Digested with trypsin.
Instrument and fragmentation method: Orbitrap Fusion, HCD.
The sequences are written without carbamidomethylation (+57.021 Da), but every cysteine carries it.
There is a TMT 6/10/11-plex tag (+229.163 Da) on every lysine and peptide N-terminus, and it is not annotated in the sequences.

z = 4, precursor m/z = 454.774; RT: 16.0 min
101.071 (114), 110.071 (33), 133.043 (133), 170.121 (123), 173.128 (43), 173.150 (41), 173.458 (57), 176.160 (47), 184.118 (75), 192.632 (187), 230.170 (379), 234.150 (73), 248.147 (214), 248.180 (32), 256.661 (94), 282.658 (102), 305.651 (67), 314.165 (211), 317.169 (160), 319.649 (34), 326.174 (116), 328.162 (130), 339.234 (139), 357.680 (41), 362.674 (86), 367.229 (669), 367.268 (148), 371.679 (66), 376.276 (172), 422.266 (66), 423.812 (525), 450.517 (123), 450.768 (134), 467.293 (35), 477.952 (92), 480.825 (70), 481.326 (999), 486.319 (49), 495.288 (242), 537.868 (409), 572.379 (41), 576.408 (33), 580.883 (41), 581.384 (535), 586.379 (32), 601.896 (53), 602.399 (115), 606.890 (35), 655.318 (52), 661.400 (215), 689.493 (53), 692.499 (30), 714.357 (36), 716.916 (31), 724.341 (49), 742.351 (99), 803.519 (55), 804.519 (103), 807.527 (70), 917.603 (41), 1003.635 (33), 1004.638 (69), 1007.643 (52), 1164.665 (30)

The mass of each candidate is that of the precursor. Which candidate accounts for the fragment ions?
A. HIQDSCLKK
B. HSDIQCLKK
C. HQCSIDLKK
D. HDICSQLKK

C
The matched b and y ions number 5 for A, 5 for B, 15 for C and 5 for D.

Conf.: 0.99
Annotation: 101.07 (immonium Q), 110.07 (immonium H), 133.04 (immonium C(cam)), 184.12 (b1++), 230.17 (whole tag), 248.15 (b2++), 319.65 (b3-NH3++), 328.16 (b3++), 339.23 (a1+), 362.67 (b4-H2O++), 367.23 (b1+), 367.27 (y2++), 371.68 (b4++), 376.28 (y1+), 423.81 (y3++), 450.52 (parent-NH3++++), 450.77 (parent-NH3++++ isotope), 467.29 (a2+), 481.33 (y4++), 495.29 (b2+), 537.87 (y5++), 572.38 (y6-H2O++), 581.38 (y6++), 586.38 (internal DLK), 655.32 (b3+), 661.40 (y7++), 714.36 (a4+), 716.92 (y8-NH3++), 724.34 (b4-H2O+), 742.35 (b4+)